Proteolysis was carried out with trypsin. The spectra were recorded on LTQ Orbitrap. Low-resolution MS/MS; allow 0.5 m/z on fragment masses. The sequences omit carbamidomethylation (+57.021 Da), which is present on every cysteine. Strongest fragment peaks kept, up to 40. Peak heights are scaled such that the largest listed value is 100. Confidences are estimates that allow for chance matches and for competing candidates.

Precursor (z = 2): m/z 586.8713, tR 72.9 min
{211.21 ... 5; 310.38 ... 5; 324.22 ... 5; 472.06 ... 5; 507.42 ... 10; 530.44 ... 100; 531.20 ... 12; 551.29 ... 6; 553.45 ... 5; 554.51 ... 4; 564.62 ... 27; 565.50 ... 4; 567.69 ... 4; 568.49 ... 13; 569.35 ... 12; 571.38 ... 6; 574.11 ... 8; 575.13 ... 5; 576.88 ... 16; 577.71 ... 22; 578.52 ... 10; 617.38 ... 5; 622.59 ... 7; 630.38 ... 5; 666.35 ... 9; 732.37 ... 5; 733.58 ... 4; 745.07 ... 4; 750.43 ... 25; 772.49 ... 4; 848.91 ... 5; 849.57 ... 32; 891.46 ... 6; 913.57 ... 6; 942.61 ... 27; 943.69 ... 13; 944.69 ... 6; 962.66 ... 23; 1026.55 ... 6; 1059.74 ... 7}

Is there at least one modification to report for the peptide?
Yes. Present: a heavy SILAC label on K10.

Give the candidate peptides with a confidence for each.
IPIVQDQLIK[Label:13C(6)]
P(correct): 0.99
Alternative assignments: nothing close

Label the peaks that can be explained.
530.44	y_9(2+)
849.57	y_7
750.43	y_6
962.66	y_8
577.71	parent-H2O(2+)
507.42	y_4
666.35	b_6
622.59	y_5
1059.74	y_9
551.29	b_5
211.21	b_2
732.37	y_6-H2O
324.22	b_3

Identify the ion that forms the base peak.
You are looking at y_9(2+) at m/z 530.44, which corresponds to the last 9 residues (PIVQDQLIK), charge 2+.

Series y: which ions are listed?
y4, y5, y6, y7, y8 and y9.

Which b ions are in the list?
b2, b3, b5 and b6.